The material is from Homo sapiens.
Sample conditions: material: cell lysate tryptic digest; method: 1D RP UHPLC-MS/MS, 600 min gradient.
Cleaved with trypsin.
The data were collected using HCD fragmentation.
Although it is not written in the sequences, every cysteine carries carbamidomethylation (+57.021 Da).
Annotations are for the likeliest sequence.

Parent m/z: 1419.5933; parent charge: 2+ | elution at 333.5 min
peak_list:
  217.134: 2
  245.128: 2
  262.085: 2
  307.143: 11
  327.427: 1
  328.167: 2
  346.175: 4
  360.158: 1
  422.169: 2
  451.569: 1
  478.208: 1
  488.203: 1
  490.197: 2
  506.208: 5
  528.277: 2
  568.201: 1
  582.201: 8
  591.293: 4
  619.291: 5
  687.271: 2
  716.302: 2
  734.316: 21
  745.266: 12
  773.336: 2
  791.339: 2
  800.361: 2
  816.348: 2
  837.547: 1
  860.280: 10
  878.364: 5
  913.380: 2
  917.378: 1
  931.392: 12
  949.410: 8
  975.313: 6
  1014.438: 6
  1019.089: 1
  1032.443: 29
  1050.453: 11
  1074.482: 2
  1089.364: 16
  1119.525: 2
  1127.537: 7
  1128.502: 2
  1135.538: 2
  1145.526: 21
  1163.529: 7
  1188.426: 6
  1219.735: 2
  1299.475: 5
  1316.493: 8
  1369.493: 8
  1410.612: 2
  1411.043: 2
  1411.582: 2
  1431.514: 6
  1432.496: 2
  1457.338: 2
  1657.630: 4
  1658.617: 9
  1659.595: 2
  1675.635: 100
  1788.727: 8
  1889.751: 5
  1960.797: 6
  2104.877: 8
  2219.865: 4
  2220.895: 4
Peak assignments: 217.134 a2+, 245.128 b2+, 262.085 internal TC, 307.143 y2+, 328.167 b3-H2O+, 346.175 b3+, 422.169 y3+, 478.208 a4+, 488.203 b4-H2O+, 490.197 internal TCLD, 506.208 b4+, 582.201 y4+, 591.293 a5+, 619.291 b5+, 716.302 b6-H2O+, 734.316 b6+, 745.266 y5+, 773.336 b7-H2O+, 791.339 b7+, 860.280 y6+, 878.364 b8+, 931.392 b9-H2O+, 949.410 b9+, 975.313 y7+, 1032.443 b10-H2O+, 1050.453 b10+, 1089.364 y8+, 1135.538 a11+, 1145.526 b11-H2O+, 1163.529 b11+, 1188.426 y9+, 1299.475 y10-NH3+, 1316.493 y10+, 1431.514 y11+, 1657.630 y13-H2O+, 1658.617 y13-NH3+, 1675.635 y13+, 1788.727 y14+, 1889.751 y15+, 1960.797 y16+, 2104.877 y18+, 2219.865 y19+
First choice: PFTCLDGSATIPFDQVNDDYCDCK (prob. 99%)
Calculated mass: 2837.1619 Da; Intensity explained: 86%; Bond coverage: 20 of 23; Protein match: Glucosidase 2 subunit beta (PRKCSH, P14314); Species: Homo sapiens